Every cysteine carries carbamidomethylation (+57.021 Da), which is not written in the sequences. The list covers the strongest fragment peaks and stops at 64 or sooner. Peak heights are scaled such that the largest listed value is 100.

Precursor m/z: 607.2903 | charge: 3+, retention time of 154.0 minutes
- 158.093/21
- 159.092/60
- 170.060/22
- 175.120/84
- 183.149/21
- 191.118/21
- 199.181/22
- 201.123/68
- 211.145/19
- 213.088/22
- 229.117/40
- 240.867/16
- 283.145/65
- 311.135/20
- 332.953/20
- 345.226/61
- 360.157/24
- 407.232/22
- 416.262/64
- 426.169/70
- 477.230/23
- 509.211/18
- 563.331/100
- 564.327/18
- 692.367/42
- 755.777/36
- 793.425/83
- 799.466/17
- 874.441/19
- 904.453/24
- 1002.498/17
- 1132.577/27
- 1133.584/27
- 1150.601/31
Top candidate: FYDLMDLETEFAGLR (prob. 99%)
Modified residues: none; Calculated monoisotopic mass: 1818.8498 Da; Mass error: -0.4 ppm; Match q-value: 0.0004; Protein: Protozoan/cyanobacterial globin family protein (Rmet_0899, Q1LPZ1); Residues the ladder does not order: F1-Y2, L4-E8, G13-L14
Peak assignments: 175.120 = y1 +R, 345.226 = y3 +GL, 416.262 = y4 +A, 563.331 = y5 +F, 692.367 = y6 +E, 793.425 = y7 +T, 311.135 = b2 +FY, 426.169 = b3 +D, 158.093 = y1-NH3, 904.453 = y8-H2O, 1132.577 = y10-H2O, 283.145 = a2, 201.123 = int DL-CO, 229.117 = int DL, 360.157 = int DLM, 1133.584 = y10-H2O isotope

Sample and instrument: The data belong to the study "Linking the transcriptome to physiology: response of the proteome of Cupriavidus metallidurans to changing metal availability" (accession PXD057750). Organism of origin: Cupriavidus metallidurans CH34. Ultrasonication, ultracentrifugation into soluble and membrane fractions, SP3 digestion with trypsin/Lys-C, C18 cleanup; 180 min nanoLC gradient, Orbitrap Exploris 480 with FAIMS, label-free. Sample conditions: medium: Tris-buffered mineral salt medium with sodium gluconate. Digested with trypsin. Instrument: Orbitrap Exploris 480 (fragmentation by HCD).